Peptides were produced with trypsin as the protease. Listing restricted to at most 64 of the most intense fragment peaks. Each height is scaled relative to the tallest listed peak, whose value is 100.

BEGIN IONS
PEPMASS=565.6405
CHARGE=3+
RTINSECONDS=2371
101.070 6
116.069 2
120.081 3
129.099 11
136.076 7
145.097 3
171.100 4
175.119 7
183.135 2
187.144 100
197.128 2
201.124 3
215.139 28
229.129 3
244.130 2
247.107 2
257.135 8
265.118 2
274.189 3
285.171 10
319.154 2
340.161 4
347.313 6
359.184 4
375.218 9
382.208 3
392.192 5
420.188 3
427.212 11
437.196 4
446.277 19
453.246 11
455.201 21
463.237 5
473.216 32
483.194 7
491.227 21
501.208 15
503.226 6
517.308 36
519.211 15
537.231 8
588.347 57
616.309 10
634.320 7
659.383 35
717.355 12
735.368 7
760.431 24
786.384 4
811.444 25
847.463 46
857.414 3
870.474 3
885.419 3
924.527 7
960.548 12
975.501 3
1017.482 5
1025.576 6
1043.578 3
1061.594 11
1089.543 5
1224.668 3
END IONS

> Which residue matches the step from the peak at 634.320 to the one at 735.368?
The gap amounts to 101.048; the matching residue is threonine (T) at residue mass 101.048.

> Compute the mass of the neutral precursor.
Using (m/z − 1.00728) × 3, the mass is 1693.900 Da.

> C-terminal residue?
It is arginine (R).

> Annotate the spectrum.
175.119 y1 +R, 274.189 y2 +V, 446.277 y4 +AT, 517.308 y5 +A, 588.347 y6 +A, 659.383 y7 +A, 760.431 y8 +T, 847.463 y9 +S, 960.548 y10 +L, 1061.594 y11 +T, 1224.668 y12 +Y, 215.139 b2 +TI, 634.320 b7, 735.368 b8 +T, 1043.578 y11-18, 197.128 b2-18, 382.208 b5-18, 453.246 b6-18, 616.309 b7-18, 717.355 b8-18, 187.144 a2, 201.124 LS internal, 244.130 TAA internal, 247.107 YT-18 internal, 265.118 YT internal, 136.076 immonium Y

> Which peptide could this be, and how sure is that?
TIAGGAYTLSTAAAATVR [0.99]

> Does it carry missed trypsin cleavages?
Missed cleavages: none.

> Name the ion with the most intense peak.
mz=187.144; ion=a2; description=the first 2 residues (TI), charge 1+, minus CO

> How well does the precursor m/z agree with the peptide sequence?
The calculated m/z is 565.6406, so the error is -0.1 ppm.

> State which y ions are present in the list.
y1, y2, y4, y5, y6, y7, y8, y9, y10, y11 and y12.